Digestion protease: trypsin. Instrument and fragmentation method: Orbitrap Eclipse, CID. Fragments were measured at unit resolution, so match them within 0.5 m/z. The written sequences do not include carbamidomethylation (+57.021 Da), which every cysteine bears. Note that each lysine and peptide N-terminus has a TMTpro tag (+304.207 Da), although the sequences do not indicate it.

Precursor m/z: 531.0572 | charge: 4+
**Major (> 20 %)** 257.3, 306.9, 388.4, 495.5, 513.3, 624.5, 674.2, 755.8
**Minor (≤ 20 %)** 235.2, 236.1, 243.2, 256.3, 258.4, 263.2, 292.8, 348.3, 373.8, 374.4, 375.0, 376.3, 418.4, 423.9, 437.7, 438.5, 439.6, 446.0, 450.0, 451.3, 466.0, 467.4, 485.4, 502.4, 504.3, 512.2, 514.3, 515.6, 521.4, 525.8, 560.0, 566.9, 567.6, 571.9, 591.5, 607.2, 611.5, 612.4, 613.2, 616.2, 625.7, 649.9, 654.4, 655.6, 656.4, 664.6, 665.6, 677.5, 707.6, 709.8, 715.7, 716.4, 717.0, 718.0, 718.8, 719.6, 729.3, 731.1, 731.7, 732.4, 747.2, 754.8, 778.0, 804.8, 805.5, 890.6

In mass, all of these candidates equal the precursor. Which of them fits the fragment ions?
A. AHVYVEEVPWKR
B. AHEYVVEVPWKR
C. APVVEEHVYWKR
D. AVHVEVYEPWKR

Answer: A
Count the b and y ions that match: 24 for A, 17 for B, 5 for C and 12 for D.

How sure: 99%
Fragment matches: 446.0 [y4++], 560.0 [y6++], 624.5 [y7++], 674.2 [y8++], 755.8 [y9++], 376.3 [b1], 513.3 [b2], 257.3 [b2++], 612.4 [b3], 306.9 [b3++], 388.4 [b4++], 437.7 [b5++], 502.4 [b6++], 566.9 [b7++], 495.5 [y5++ or b2-H2O], 514.3 [b2 isotope], 613.2 [b3 isotope]